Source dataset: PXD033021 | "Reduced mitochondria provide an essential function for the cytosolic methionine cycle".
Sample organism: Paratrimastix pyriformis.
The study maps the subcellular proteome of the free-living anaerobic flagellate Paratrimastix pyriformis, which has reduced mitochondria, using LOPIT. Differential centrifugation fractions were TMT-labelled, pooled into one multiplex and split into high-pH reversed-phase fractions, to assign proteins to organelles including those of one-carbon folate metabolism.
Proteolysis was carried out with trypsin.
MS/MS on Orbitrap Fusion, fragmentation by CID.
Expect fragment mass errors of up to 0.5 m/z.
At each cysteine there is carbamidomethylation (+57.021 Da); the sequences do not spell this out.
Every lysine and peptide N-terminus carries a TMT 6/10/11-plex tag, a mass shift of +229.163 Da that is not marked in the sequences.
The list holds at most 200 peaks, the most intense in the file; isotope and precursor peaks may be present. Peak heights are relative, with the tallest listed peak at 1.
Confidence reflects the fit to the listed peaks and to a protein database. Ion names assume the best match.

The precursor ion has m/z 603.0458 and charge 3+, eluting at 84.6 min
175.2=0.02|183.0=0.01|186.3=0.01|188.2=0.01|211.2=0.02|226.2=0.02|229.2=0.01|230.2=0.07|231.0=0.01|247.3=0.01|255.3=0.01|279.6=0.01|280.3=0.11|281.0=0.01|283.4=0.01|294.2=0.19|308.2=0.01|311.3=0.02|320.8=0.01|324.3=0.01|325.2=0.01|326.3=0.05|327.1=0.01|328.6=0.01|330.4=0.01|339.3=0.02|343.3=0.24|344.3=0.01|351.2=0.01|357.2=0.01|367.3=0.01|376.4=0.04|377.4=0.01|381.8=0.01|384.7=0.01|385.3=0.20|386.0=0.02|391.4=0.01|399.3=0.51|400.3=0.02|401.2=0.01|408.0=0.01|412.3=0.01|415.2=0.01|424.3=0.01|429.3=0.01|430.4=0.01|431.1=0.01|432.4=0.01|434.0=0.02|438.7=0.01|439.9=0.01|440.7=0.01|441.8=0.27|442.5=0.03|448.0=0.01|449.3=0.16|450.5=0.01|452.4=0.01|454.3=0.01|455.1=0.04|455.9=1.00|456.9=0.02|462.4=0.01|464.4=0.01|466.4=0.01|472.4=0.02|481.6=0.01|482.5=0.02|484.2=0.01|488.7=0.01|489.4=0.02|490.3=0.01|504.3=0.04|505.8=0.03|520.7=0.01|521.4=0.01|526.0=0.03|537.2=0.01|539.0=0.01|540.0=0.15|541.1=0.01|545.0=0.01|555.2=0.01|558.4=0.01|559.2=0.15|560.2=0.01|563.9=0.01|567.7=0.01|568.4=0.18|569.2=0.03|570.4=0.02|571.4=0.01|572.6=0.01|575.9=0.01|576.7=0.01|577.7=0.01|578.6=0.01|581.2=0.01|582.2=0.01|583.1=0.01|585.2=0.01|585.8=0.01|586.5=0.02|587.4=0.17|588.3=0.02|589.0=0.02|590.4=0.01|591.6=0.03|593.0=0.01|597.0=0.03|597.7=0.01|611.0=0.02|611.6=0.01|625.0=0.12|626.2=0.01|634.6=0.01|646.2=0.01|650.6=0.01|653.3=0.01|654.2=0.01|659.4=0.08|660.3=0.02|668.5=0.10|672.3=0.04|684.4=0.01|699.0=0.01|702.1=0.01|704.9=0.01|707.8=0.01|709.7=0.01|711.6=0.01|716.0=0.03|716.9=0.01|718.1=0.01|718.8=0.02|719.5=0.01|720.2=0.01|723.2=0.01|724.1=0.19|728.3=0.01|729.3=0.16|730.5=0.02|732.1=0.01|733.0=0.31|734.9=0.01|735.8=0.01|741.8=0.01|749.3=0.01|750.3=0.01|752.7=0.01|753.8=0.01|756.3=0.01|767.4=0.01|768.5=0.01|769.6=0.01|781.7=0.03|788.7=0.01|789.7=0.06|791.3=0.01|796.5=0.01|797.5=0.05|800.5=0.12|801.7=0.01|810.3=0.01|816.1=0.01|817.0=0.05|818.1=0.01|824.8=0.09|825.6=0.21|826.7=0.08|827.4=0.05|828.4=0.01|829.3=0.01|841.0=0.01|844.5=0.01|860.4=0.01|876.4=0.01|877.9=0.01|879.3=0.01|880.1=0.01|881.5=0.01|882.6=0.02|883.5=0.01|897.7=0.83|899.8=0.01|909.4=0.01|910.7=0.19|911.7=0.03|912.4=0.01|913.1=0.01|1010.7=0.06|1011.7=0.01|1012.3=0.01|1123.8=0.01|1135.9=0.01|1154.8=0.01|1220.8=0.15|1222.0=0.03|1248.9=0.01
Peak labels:
mz,ion
175.2,y(1)
343.3,y(3)
472.4,y(4)
559.2,y(5)
280.3,y(5)^2+
672.3,y(6)
729.3,y(7)
800.5,y(8)
897.7,y(9)
449.3,y(9)^2+
1010.7,y(10)
505.8,y(10)^2+
1220.8,y(12)
611.0,y(12)^2+
587.4,b(1)
294.2,b(1)^2+
797.5,b(3)
399.3,b(3)^2+
910.7,b(4)
455.9,b(4)^2+
504.3,b(5)^2+
540.0,b(6)^2+
568.4,b(7)^2+
625.0,b(8)^2+
668.5,b(9)^2+
733.0,b(10)^2+
781.7,b(11)^2+
817.0,b(12)^2+
326.3,y(3)-17
659.4,b(9)-18^2+
724.1,b(10)-18^2+
560.2,y(5) isotope
588.3,b(1) isotope
730.5,y(7) isotope
911.7,b(4) isotope
1011.7,y(10) isotope
Interpretation: KPILPAGISEPAR (confident, 99%)
Elemental formula: C77[13C]8H145N19[15N]2O21
Theoretical neutral mass: 1806.1133 Da
Precursor mass error: +1.3 ppm
Protein: Sugar-phosphate:phosphate translocator (PAPYR_178, A0ABQ8UV30)
Protein positions: 308-320
Stretches of unproven order: P2-I3